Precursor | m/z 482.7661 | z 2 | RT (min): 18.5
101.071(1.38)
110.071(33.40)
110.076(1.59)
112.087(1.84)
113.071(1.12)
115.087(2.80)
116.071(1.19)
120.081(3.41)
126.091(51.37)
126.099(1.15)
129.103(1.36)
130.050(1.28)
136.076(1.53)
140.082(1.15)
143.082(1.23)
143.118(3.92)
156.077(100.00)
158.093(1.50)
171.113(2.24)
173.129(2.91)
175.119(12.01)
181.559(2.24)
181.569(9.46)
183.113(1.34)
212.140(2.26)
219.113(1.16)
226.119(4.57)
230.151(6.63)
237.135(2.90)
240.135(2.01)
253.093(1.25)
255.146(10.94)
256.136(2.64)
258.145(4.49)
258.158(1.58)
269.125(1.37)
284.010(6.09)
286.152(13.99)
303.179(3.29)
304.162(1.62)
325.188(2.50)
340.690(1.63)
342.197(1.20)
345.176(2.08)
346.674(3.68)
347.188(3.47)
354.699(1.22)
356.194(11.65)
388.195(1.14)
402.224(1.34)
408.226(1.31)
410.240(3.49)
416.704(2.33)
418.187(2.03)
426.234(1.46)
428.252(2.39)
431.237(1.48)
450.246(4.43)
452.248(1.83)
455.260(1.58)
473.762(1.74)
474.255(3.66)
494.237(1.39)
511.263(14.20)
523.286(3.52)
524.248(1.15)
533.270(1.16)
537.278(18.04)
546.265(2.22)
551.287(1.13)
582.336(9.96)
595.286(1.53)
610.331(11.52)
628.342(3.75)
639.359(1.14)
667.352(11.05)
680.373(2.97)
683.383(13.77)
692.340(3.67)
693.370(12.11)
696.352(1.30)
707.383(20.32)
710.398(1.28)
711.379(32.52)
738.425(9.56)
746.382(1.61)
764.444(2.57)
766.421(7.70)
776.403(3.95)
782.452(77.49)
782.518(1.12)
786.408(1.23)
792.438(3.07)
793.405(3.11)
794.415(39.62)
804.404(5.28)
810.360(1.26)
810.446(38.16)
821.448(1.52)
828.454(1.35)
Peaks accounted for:
- 175.119: y1 +R
- 303.179: y2 +Q
- 450.246: y3 +F
- 537.278: y4 +S
- 707.383: y5 +K(ac)
- 794.415: y6 +S
- 258.145: b2 +K(ac)S
- 428.252: b3 +K(ac)
- 158.093: y1-NH3
- 286.152: y2-NH3
- 776.403: y6-H2O
- 240.135: b2-H2O
- 410.240: b3-H2O
- 143.118: a1
- 230.151: a2
- 473.762: prec-H2O(2+)
- 474.255: prec-NH3(2+)
- 345.176: internal SK(ac)S
- 533.270: internal K(ac)SFQ
- 101.071: imm(Q)
- 112.087: imm(R-NH3)
- 120.081: imm(F)
- 126.091: imm(K(ac)-NH3)
Peptide call: K(ac)SK(ac)SFQR
ID confidence: fairly high
Mods: acetylation on K1 and acetylation on K3
Chemical formula: C42H69N13O13
Monoisotopic mass: 963.5138 Da
Precursor mass error: +4.0 ppm
Explained intensity: 28%
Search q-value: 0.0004
Source protein: Serine/threonine-protein kinase STE11 (STE11, P23561)
Residues: 77-83
Organism: Saccharomyces cerevisiae
Precursor neutral mass: 963.518 Da

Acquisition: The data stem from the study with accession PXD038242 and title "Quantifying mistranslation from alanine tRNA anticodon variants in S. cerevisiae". Sampled organism(s): Saccharomyces cerevisiae. Recorded for this sample: material: cells; medium: medium lacking leucine and uracil. The proteins had been digested by trypsin. Fragmentation was carried out by HCD, with Orbitrap Eclipse as the instrument.